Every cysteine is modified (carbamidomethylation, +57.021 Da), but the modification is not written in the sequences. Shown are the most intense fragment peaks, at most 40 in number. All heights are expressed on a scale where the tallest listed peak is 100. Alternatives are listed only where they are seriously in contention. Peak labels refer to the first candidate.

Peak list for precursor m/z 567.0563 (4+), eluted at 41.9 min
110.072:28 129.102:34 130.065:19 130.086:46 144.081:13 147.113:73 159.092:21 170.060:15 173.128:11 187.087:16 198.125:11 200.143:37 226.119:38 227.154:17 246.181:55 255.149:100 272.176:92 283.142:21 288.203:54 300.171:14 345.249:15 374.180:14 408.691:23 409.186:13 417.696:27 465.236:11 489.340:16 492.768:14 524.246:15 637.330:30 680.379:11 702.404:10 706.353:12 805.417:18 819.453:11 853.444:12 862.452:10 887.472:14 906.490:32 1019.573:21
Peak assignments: 147.11 is y1 +K; 489.34 is y4 +KTI; 819.45 is y7 +TND; 906.49 is y8 +S; 1019.57 is y9 +L; 300.17 is b2 +WL; 129.10 is y1-18; 130.09 is y1-17; 862.45 is y16-17^2; 272.18 is a2; 110.07 is H immonium; 159.09 is W immonium
Match: WLPQQNAAHSLLSTNDKTIK, 90%
Modifications: none | Formula: C100H161N29O31 | Calculated mass: 2264.1913 Da | Explained intensity: 38% | Bonds covered: 6 of 19 | From protein: Serine/threonine-protein phosphatase 2A 55 kDa regulatory subunit B gamma isoform (PPP2R2C, Q9Y2T4) | Position in protein: 97-116 | Organism: Homo sapiens | Precursor neutral mass: 2264.196 Da

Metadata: The sample material stems from Homo sapiens. Proteins were digested with trypsin. Fragmentation by HCD.